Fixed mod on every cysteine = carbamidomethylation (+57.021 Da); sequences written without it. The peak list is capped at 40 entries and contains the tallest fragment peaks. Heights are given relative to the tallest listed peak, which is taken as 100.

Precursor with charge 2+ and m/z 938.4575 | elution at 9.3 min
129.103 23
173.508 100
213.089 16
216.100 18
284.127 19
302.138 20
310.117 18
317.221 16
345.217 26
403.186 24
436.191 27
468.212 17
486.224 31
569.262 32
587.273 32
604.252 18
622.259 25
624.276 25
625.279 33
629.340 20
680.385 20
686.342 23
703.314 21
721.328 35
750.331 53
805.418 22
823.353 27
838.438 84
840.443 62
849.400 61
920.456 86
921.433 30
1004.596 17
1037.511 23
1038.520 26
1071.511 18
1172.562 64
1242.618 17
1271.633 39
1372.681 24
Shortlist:
1) (ac)-STATTTVTTSDQASHPTK [good]
Mods: acetylation on the N-terminus
Elemental formula: C76H126N22O33
Calculated monoisotopic mass: 1874.8858 Da
Mass error: +7.8 ppm
From protein: Methionine aminopeptidase 1 (MAP1, Q01662)
Observed mass: 1874.900 Da
Marked peaks:
- 129.103: y1-H2O
- 213.089: b2-H2O
- 284.127: b3-H2O
- 302.138: b3
- 345.217: y3
- 403.186: b4
- 486.224: b5-H2O
- 587.273: b6-H2O
- 686.342: b7-H2O
- 1071.511: y10
- 1172.562: y11
- 1271.633: y12
- 1372.681: y13

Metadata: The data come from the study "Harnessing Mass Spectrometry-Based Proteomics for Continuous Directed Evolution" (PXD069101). Species of origin: Saccharomyces cerevisiae. Recorded for this sample: method: nano C18 LC, Orbitrap Fusion DDA, label-free. The protease used was trypsin. Fragmentation type: HCD.